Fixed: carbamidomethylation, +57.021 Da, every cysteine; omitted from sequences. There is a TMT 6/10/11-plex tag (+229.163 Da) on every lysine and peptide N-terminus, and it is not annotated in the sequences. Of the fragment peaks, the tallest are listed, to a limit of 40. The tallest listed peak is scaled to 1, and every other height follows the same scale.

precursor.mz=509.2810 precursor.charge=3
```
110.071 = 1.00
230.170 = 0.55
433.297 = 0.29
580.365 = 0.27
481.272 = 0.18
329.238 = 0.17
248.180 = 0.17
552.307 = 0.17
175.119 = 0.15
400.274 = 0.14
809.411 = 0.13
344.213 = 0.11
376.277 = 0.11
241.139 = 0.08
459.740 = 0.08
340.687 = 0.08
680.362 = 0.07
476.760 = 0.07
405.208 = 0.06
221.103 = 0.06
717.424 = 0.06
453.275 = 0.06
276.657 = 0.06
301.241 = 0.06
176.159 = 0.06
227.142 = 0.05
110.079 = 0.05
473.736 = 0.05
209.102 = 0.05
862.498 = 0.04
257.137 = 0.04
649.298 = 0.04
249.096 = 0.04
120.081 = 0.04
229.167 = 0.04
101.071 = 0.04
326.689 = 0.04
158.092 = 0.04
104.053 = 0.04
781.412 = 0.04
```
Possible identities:
* NHAQEHFGK, probability 99%
Elemental formula: C62[13C]8H106N18[15N]2O18
Monoisotopic mass: 1524.8203 Da
Intensity explained: 72%
Bonds covered: 8 of 8
Protein match: Serotransferrin (TF, Q29443)
Termini: one end was not made by the enzyme
Order not fixed by the main ion series: none
Annotated peaks:
```
110.071 = 1.00 (H immonium)
230.170 = 0.55 (tag ion)
433.297 = 0.29 (y2)
580.365 = 0.27 (y3)
481.272 = 0.18 (b2)
329.238 = 0.17 (?)
248.180 = 0.17 (?)
552.307 = 0.17 (b3)
175.119 = 0.15 (?)
400.274 = 0.14 (?)
809.411 = 0.13 (b5)
344.213 = 0.11 (b1)
376.277 = 0.11 (y1)
241.139 = 0.08 (b2^2)
459.740 = 0.08 (?)
340.687 = 0.08 (b4^2)
680.362 = 0.07 (b4)
476.760 = 0.07 (?)
405.208 = 0.06 (b5^2)
221.103 = 0.06 (?)
717.424 = 0.06 (y4)
453.275 = 0.06 (a2)
276.657 = 0.06 (b3^2)
301.241 = 0.06 (?)
176.159 = 0.06 (?)
227.142 = 0.05 (?)
110.079 = 0.05 (?)
473.736 = 0.05 (b6^2)
209.102 = 0.05 (int HA)
862.498 = 0.04 (?)
257.137 = 0.04 (?)
649.298 = 0.04 (?)
249.096 = 0.04 (?)
120.081 = 0.04 (F immonium)
229.167 = 0.04 (?)
101.071 = 0.04 (Q immonium)
326.689 = 0.04 (?)
158.092 = 0.04 (?)
104.053 = 0.04 (?)
781.412 = 0.04 (a5)
```

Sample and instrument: The sample was sourced from Bos taurus. Sample details: strain: Holstein; material: blood plasma. enzyme=trypsin. Spectra from Q Exactive Plus.